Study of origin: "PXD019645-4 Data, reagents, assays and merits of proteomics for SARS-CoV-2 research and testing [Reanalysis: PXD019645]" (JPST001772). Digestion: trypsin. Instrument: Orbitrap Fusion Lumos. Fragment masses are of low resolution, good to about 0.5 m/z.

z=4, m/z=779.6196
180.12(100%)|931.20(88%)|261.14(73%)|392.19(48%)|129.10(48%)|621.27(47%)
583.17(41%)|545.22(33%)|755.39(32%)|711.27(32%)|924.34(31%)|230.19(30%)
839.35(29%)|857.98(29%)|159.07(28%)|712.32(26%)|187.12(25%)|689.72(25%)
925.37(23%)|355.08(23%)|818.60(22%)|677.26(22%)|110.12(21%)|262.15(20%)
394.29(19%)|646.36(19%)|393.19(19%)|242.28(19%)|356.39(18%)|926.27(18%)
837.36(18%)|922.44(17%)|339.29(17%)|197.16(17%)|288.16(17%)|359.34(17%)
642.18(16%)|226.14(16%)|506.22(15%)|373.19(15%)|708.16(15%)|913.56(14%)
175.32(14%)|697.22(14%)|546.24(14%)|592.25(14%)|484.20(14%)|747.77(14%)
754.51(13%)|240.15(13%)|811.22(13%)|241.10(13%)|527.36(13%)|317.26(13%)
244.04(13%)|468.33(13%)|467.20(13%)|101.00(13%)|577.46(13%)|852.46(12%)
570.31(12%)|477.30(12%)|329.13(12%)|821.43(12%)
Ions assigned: 317.26 y3 +AAR; 583.17 y5 +HE; 712.32 y6 +E; 577.46 y11²⁺; 818.60 y15²⁺; 931.20 y17²⁺ +PQ; 621.27 y17³⁺; 187.12 b2 +DA; 288.16 b3 +T; 545.22 b5 +KE; 755.39 b7 +PL; 506.22 b9²⁺ +QQ; 913.56 b16²⁺; 159.07 a2 or y3²⁺; 110.12 immonium H; 546.24 b5 iso1
Candidate: DATKEPLQQEDPQEESHLTGAVEHEAAR [high, 99%]
Formula: C129H203N39O51
Monoisotopic mass: 3114.4490 Da
Matched intensity: 30%
Bonds covered: 12 of 27
Precursor neutral mass: 3114.449 Da
Stretches of unproven order: D1-A2, K4-E5, P6-L7, E10-D11, P12-Q13, E14-S16, L18-V22, H24-E25, A26-R28